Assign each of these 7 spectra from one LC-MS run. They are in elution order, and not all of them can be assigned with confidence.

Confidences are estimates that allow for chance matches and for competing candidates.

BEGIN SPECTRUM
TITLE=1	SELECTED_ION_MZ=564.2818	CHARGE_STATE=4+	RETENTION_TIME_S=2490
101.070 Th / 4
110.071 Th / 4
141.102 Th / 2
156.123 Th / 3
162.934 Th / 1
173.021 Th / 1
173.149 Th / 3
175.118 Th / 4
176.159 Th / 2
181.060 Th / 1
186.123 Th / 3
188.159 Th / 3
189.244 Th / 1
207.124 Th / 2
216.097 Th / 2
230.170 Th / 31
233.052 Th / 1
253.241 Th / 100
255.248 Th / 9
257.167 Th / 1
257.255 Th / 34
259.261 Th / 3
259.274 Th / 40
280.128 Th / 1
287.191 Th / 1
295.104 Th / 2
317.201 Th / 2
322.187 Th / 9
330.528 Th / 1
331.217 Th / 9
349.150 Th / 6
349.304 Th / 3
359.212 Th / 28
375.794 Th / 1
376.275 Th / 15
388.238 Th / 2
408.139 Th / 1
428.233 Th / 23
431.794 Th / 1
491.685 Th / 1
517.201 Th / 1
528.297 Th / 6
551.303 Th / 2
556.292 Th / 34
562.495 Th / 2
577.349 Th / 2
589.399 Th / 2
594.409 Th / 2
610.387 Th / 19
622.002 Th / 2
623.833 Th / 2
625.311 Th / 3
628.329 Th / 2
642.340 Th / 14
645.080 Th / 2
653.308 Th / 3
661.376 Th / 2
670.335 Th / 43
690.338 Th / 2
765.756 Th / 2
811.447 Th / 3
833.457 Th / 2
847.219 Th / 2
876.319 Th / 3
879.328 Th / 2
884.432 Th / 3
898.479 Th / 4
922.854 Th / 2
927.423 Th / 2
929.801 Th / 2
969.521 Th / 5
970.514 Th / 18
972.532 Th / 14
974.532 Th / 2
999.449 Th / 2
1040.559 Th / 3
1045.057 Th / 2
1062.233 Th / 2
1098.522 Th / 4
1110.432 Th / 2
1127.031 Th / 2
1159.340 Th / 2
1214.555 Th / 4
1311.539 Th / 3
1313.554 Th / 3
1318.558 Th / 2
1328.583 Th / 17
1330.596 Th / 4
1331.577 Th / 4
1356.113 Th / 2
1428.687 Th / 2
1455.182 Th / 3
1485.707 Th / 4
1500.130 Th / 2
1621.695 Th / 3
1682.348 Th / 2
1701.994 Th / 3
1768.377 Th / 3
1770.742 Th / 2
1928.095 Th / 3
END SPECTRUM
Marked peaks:
y1 +K(tmt) 376.275
y3 +PH 610.387
y6 +NC(cam)R 1040.559
y8(2+) +SQ 628.329
y10 +DD 1485.707
b1 +(tmt)-E 359.212
b2 +S(-h2o) 428.233
b3 +Q 556.292
b4 +N 670.335
b6 +VD 884.432
b7 +D 999.449
b9 +SQ 1214.555
b10 +N 1328.583
b4-NH3 653.308
a1 331.217
a3 528.297
a4 642.340
imm. Q 101.070
imm. H 110.071
cleaved tag 230.170
Peptide: (tmt)-ES(-h2o)QNVDDSQNC(cam)RPHK(tmt) [good, 90%]
Modifications: a TMT 6/10/11-plex tag on the N-terminus, dehydration on S2, carbamidomethylation on C11 and a TMT 6/10/11-plex tag on K15 | Matched intensity: 40% | Cleavages seen: 11 of 14 | Protein match: Heterogeneous nuclear ribonucleoprotein A1/A3 (MGAL_10B024018, A0A8B6D100) | Position in protein: 94-108 | Taxon: Mytilus galloprovincialis

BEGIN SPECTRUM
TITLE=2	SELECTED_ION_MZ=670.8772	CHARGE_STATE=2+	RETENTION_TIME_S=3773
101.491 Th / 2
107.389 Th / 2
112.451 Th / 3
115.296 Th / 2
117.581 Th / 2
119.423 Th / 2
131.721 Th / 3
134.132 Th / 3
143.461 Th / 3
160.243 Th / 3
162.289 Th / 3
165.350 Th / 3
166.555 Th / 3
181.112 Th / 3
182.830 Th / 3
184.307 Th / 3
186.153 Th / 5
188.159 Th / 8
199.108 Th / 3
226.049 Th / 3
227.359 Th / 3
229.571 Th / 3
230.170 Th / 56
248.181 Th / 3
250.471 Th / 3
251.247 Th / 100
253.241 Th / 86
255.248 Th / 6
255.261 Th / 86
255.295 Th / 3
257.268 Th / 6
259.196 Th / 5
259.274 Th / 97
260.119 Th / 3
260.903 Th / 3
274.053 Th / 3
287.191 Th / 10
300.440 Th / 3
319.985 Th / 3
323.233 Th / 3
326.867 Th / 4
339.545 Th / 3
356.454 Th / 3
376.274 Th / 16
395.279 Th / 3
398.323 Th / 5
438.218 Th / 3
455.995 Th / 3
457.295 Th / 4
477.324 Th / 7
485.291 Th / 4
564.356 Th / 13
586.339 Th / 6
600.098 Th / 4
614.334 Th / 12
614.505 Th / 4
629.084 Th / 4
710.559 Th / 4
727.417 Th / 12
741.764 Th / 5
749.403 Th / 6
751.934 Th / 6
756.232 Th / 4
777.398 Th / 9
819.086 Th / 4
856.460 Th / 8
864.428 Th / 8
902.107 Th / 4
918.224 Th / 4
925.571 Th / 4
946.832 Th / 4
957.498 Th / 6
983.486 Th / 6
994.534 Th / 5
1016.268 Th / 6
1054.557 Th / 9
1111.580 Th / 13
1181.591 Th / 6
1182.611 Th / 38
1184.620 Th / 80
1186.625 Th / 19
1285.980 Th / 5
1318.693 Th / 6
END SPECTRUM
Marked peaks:
y1 +K(tmt) 376.274
y2 +T 477.324
y3 +S 564.356
y4 +Y 727.417
y5 +E 856.460
y6 +T 957.498
y7 +P 1054.557
b1 +(tmt)-G 287.191
b3 +PT 485.291
b4 +E 614.334
b5 +Y 777.398
b6 +S 864.428
a1 259.196
a3 457.295
a4 586.339
a5 749.403
cleaved tag 230.170
Peptide: (tmt)-GPTEYSTK(tmt) [good, 90%]
Modifications: a TMT 6/10/11-plex tag on the N-terminus and a TMT 6/10/11-plex tag on K8 | Matched intensity: 21% | Cleavages seen: 7 of 7 | Protein match: Uncharacterized protein (MGAL_10B075731, A0A8B6HFP0) | Position in protein: 72-79 | Taxon: Mytilus galloprovincialis

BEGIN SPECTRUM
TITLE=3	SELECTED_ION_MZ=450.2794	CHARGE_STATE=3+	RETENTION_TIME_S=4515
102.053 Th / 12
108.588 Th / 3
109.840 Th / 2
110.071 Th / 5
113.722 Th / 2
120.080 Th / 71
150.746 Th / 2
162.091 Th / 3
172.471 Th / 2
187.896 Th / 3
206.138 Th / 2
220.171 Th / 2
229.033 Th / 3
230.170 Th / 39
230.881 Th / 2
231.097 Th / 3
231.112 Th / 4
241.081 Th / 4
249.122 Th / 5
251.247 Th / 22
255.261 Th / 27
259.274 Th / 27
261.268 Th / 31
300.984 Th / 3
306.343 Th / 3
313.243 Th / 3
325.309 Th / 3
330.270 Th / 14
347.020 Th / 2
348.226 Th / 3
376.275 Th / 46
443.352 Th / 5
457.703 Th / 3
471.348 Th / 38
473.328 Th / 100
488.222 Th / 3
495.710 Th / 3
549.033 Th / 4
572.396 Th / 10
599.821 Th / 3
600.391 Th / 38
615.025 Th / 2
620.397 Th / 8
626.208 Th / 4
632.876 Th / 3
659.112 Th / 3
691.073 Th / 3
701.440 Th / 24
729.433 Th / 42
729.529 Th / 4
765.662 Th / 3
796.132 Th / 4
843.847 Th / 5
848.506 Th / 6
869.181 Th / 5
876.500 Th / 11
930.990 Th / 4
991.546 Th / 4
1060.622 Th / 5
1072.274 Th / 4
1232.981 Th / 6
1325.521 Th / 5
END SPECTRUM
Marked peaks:
y1 +K(tmt) 376.275
y2 +P 473.328
y3 +F 620.397
b2 +K(tmt)L 471.348
b3 +E 600.391
b4 +E 729.433
b5 +F 876.500
a1 330.270
a2 443.352
a3 572.396
a4 701.440
a5 848.506
imm. E 102.053
imm. F 120.080
cleaved tag 230.170
Peptide: K(tmt)LEEFPK(tmt) [fair, 65%]

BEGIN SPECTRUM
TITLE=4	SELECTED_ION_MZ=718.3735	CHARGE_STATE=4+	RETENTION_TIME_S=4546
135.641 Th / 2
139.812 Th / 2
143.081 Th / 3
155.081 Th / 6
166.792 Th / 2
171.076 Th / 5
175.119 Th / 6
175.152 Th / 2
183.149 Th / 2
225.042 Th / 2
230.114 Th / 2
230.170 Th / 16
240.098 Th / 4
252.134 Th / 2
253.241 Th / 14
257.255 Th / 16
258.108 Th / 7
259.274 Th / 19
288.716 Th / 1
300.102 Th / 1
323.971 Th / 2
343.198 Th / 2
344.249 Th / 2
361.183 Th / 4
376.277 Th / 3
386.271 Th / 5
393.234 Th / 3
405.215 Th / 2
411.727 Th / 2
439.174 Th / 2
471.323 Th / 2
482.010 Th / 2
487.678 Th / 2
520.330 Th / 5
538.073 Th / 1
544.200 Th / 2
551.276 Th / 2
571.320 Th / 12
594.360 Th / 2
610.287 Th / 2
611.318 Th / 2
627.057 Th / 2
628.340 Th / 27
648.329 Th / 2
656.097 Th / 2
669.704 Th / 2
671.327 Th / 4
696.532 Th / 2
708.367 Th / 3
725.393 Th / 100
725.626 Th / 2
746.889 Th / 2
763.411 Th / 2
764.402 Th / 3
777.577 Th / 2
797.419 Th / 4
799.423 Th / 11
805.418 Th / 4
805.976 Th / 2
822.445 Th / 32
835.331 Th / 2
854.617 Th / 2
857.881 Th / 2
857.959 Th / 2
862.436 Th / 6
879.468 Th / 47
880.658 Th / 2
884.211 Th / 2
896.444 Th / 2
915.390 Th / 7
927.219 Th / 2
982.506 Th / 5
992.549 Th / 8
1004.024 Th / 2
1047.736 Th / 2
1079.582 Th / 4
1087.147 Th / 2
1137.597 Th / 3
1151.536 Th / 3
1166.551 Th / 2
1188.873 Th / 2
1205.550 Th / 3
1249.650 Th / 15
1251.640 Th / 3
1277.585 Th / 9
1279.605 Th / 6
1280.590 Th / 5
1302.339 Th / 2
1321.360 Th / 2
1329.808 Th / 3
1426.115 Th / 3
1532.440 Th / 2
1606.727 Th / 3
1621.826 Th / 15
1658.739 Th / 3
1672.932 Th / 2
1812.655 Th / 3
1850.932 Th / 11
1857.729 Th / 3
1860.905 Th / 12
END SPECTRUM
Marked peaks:
y1 +R 175.119
y3 +GE 361.183
y5 +PI 571.320
y6 +G 628.340
y7 +P 725.393
y8 +P 822.445
y8(2+) 411.727
y9 +G 879.468
y10 +L 992.549
y11 +S 1079.582
y13 +P(ox)G 1249.650
b1 +(tmt)-R 386.271
b14(2+) 746.889
b15 +E 1621.826
b17(2+) +P(ox)G 896.444
y6-NH3 611.318
y7-NH3 708.367
y8-NH3 805.418
y9-NH3 862.436
b18-H2O 1860.905
internal P(ox)G-CO 143.081
internal GP 155.081
internal P(ox)G 171.076
internal AGE-H2O 240.098
internal GPP 252.134
internal AGE 258.108
cleaved tag 230.170
Peptide: (tmt)-RGPSGERGPSGPAGEP(ox)GSLGPPGPIGER [tentative, 40%]

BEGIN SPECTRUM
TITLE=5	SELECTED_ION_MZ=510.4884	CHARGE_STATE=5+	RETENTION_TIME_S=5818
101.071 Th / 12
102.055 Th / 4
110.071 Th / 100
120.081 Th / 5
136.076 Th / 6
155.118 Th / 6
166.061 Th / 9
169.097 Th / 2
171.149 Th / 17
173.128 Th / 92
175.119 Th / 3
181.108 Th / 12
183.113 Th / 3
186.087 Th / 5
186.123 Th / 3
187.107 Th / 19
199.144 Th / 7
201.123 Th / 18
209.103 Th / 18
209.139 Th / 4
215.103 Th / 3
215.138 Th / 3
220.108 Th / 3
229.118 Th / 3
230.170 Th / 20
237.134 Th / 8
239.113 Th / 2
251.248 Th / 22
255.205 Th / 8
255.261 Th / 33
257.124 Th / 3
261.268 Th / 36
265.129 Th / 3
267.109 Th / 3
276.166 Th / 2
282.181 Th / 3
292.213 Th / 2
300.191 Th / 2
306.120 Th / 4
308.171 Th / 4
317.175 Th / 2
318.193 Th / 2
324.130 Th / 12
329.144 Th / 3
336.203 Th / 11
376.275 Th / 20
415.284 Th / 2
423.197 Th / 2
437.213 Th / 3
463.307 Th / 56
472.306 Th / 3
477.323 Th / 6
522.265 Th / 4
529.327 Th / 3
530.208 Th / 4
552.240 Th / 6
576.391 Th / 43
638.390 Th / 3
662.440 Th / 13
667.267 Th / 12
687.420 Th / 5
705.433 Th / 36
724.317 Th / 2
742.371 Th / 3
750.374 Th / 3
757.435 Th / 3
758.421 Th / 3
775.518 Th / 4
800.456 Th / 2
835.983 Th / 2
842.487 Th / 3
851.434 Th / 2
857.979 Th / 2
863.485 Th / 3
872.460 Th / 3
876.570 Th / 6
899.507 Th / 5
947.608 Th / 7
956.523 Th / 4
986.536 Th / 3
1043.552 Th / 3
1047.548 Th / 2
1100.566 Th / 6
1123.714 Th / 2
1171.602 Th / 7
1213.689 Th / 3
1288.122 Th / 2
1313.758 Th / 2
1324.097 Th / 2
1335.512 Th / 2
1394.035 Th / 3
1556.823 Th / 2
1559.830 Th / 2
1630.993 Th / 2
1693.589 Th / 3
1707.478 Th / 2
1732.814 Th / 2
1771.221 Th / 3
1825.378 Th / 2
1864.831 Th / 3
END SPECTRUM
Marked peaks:
y1 +K(tmt) 376.275
y2 +S 463.307
y3 +L 576.391
y4 +E 705.433
y5 +H 842.487
y6 +G 899.507
b2 +TV 201.123
b3 +V 300.191
b18(2+) 1043.552
y4-H2O 687.420
b2-H2O 183.113
b3-H2O 282.181
a2 173.128
internal VV-CO 171.149
internal HA-CO 181.108
internal VV 199.144
internal HA 209.103
internal VH-CO 209.139
internal DI 229.118
internal VH 237.134
internal HE-CO 239.113
internal HE 267.109
internal VHA 308.171
internal HAD 324.130
internal VVH 336.203
internal GK(tmt) 415.284
internal VHAD 423.197
internal HADI 437.213
internal GK(tmt)G 472.306
internal GK(tmt)GG 529.327
imm. E 102.055
imm. H 110.071
cleaved tag 230.170
Peptide: TVVVHADIDDLGK(tmt)GGHELSK(tmt) [good, 90%]
Modifications: a TMT 6/10/11-plex tag on K13 and a TMT 6/10/11-plex tag on K20 | Matched intensity: 60% | Cleavages seen: 8 of 19

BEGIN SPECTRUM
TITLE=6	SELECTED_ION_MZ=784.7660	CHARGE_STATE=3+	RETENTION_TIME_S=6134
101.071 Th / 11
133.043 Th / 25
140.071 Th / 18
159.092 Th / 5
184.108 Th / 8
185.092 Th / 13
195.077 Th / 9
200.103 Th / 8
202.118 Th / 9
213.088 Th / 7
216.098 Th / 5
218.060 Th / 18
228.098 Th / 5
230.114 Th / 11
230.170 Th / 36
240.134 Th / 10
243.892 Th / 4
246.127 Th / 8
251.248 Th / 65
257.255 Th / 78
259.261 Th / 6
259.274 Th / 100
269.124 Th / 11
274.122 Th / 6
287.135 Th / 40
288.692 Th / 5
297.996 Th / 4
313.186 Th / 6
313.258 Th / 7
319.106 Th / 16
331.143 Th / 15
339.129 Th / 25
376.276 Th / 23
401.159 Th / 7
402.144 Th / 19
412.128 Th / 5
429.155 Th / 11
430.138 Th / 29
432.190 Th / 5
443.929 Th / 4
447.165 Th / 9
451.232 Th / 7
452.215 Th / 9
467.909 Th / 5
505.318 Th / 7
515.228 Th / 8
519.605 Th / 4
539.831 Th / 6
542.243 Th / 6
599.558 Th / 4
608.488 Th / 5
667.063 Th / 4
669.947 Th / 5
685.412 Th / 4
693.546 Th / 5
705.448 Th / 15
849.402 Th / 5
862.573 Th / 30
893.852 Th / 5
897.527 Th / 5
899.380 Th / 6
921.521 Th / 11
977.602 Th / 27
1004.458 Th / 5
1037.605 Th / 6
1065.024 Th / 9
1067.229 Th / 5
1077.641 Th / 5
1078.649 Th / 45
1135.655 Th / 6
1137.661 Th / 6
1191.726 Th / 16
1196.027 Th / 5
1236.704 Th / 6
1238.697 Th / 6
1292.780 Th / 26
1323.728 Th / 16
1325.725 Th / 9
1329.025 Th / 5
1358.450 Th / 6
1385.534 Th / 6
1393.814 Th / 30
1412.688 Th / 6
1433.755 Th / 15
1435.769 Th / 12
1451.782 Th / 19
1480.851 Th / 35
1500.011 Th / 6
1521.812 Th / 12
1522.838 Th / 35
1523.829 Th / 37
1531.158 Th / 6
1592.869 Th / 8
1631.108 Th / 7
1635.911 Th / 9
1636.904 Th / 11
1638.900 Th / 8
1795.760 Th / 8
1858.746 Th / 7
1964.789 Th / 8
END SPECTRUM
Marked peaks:
y1 +K(tmt) 376.276
y2 +E 505.318
y3 +K(tmt) 862.573
y4 +D 977.602
y5 +T 1078.649
y5(2+) 539.831
y6 +I 1191.726
y7 +T 1292.780
y8 +T 1393.814
y9 +S 1480.851
b2 +QT 230.114
b3 +G 287.135
b4 +C(cam) 447.165
b2-NH3 213.088
b3-H2O 269.124
b4-H2O 429.155
b4-NH3 430.138
b5-H2O 542.243
a1 101.071
a2 202.118
internal LAQ 313.186
internal TGC(cam) 319.106
internal GC(cam)L 331.143
internal TGC(cam)L 432.190
imm. C(cam) 133.043
cleaved tag 230.170
Peptide: QTGC(cam)LLAQSTTITDK(tmt)EK(tmt) [firm, 99%]
Modifications: carbamidomethylation on C4, a TMT 6/10/11-plex tag on K15 and a TMT 6/10/11-plex tag on K17 | Matched intensity: 36% | Cleavages seen: 12 of 16

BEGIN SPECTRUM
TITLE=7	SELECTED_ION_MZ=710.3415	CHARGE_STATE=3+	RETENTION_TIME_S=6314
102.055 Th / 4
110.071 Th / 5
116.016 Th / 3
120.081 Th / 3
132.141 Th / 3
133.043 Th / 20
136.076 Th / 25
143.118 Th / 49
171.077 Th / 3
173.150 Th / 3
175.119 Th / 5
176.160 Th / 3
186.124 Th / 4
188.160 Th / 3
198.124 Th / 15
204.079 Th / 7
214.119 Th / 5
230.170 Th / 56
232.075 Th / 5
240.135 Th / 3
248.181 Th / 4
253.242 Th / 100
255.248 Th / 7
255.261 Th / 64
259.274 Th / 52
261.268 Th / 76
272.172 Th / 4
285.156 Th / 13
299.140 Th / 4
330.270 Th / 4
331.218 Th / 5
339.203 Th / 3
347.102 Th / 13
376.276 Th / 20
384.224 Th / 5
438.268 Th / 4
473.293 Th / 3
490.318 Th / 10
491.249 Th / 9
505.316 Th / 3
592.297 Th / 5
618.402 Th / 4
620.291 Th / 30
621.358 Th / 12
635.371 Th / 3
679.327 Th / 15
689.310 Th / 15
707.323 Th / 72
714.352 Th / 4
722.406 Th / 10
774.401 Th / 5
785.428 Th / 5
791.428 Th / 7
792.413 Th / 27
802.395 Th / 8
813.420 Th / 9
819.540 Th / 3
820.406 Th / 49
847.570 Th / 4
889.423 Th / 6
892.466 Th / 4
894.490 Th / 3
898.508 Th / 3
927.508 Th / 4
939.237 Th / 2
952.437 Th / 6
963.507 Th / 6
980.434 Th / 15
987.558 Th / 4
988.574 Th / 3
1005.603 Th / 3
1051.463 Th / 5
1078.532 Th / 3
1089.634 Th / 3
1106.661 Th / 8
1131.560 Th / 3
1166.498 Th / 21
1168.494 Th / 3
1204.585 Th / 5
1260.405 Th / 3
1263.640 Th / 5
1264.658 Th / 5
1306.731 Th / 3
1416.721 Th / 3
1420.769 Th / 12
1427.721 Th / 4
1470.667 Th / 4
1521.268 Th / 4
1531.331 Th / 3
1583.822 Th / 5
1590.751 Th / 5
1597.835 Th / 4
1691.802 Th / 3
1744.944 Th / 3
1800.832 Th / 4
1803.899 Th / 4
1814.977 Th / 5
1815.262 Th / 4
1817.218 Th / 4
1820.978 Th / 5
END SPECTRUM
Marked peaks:
y1 +K(tmt) 376.276
y2 +N 490.318
y3 +M 621.358
y4 +T 722.406
y5 +S(-h2o) 791.428
y6 +T 892.466
y7 +A 963.507
y8 +D 1078.532
b1 +(tmt)-T 331.218
b2 +C(cam) 491.249
b3 +E 620.291
b4 +S 707.323
b5 +I 820.406
b6 +C(cam) 980.434
b7 +A 1051.463
b8 +D 1166.498
y2-NH3 473.293
y5-NH3 774.401
y9-H2O 1131.560
b4-H2O 689.310
b5-H2O 802.395
a3 592.297
a4 679.327
a5 792.413
a6 952.437
internal C(cam)AD 347.102
imm. E 102.055
imm. C(cam) 133.043
cleaved tag 230.170
Peptide: (tmt)-TC(cam)ESIC(cam)ADATS(-h2o)TMNK(tmt) [fair, 80%]; alternatively (tmt)-TC(cam)ESIC(cam)ADAT(-h2o)STMNK(tmt) [speculative, 5%]
Positional isomers that this scan does not fully resolve.

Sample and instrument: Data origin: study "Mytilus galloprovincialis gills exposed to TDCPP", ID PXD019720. Sample source (organism): Mytilus galloprovincialis. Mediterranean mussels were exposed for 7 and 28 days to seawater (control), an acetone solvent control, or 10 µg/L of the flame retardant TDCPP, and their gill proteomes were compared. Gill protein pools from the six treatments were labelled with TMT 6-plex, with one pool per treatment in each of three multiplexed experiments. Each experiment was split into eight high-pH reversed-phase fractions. The protease here was trypsin. Data were collected on LTQ Orbitrap Elite.